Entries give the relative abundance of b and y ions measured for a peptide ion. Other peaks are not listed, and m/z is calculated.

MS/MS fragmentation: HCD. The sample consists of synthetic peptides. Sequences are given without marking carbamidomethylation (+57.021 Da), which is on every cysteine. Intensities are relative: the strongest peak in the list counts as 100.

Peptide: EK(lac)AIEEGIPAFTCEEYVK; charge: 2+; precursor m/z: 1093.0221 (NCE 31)
147.113 19 y1
246.181 19 y2
330.166 49 b2
401.203 100 b3
514.287 29 b4
520.269 3 b9++
573.760 1 y9++
643.330 12 b5
667.330 2 y5
771.861 4 y13++
772.372 5 b6
829.394 22 b7
928.408 4 y7
942.478 24 b8
1019.969 6 b17++
1028.501 14 y17++
1039.531 4 b9
1243.566 2 y10
1257.636 3 b11
1413.672 15 y12

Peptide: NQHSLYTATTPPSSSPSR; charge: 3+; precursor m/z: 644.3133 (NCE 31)
175.119 19 y1
243.109 5 b2
290.646 1 b5++
359.180 21 y7++
372.177 1 b6++
380.168 8 b3
407.706 100 y8++
422.701 1 b7++
446.236 4 y4
458.220 8 b8++
458.230 8 y9++
467.200 5 b4
508.743 3 b9++
508.754 3 y10++
533.268 5 y5
559.267 3 b10++
580.284 12 b5
620.300 11 y6
656.320 3 b12++
717.353 59 y7
743.347 16 b6
743.352 16 b14++
776.386 1 y15++
814.405 92 y8
844.395 6 b7
915.432 11 b8
1016.480 8 b9
1016.501 8 y10
1087.538 1 y11
1117.527 4 b10

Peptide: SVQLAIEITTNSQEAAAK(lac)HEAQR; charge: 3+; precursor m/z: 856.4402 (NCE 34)
175.119 44 y1
187.108 25 b2
303.178 8 y2
315.166 100 b3
374.215 20 y3
428.250 24 b4
499.287 21 b5
503.257 18 y4
640.316 44 y5
699.342 5 y12++
741.414 5 b7
756.363 12 y13++
806.887 24 y14++
840.432 31 y6
857.411 17 y15++
911.469 43 y7
913.953 23 y16++
978.474 35 y17++
982.506 43 y8
1035.016 22 y18++
1053.544 40 y9
1070.535 17 y19++
1182.586 30 y10
1310.645 17 y11
1397.677 49 y12
1511.720 17 y13
1612.767 14 y14
1713.815 18 y15

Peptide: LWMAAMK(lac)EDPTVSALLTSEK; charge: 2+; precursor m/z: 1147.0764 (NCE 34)
147.113 9 y1
276.155 5 y2
300.171 100 b2
363.187 20 y3
431.211 24 b3
464.235 36 y4
502.248 16 b4
573.285 25 b5
577.319 30 y5
690.403 22 y6
704.326 9 b6
761.440 17 y7
848.472 37 y8
904.442 3 b7
947.541 8 y9
1033.484 3 b8
1048.589 4 y10
1145.641 81 y11
1148.511 9 b9
1260.668 31 y12
1389.711 32 y13
1589.827 17 y14
1720.867 10 y15
1791.904 7 y16
1862.942 3 y17